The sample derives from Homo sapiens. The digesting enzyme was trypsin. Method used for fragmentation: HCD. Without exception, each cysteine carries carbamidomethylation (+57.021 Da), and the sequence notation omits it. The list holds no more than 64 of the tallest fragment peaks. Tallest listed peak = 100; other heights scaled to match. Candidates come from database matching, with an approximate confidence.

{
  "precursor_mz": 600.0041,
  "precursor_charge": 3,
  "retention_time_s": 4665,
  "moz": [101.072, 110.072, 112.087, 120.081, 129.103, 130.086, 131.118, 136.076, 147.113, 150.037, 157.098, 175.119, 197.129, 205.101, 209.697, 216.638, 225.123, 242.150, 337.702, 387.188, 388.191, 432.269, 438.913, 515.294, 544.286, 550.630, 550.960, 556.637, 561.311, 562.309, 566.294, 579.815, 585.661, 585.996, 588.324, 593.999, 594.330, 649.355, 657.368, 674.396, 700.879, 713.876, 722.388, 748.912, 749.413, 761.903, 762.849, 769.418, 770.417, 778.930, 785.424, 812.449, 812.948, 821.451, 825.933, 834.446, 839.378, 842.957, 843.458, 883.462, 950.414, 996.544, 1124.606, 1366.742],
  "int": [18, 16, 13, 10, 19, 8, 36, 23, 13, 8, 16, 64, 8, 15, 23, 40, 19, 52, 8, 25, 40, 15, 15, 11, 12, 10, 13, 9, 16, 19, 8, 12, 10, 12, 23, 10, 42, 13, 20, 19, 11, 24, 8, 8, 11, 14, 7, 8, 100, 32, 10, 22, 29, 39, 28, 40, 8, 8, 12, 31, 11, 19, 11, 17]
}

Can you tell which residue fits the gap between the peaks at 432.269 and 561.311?
With a residue mass of 129.043, glutamate (E) matches the gap of 129.042.

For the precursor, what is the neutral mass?
Using (m/z − 1.00728) × 3, the mass is 1796.990 Da.

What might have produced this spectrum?
LQLERQ[Deamidated]NLQLETRR (confidence 98%)

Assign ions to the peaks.
101.072 → imm. Q
112.087 → imm. R-NH3
175.119 → y1+
216.638 → y3++
225.123 → b2-NH3+
242.150 → b2+
337.702 → y5++
432.269 → y3+
515.294 → y8++
544.286 → y4-NH3+
561.311 → y4+
562.309 → y13+++
579.815 → y9++
593.999 → parent-H2O+++
594.330 → parent-NH3+++
649.355 → y10-NH3++
657.368 → y5-NH3+
674.396 → y5+
713.876 → y11-NH3++
722.388 → y11++
769.418 → b6+
770.417 → y12-NH3++
778.930 → y12++
785.424 → y6-NH3+
812.449 → b13++
812.948 → b13++ iso1
834.446 → y13-NH3++
842.957 → y13++
843.458 → y13++ iso1
883.462 → b7+
996.544 → b8+
1124.606 → b9+
1366.742 → b11+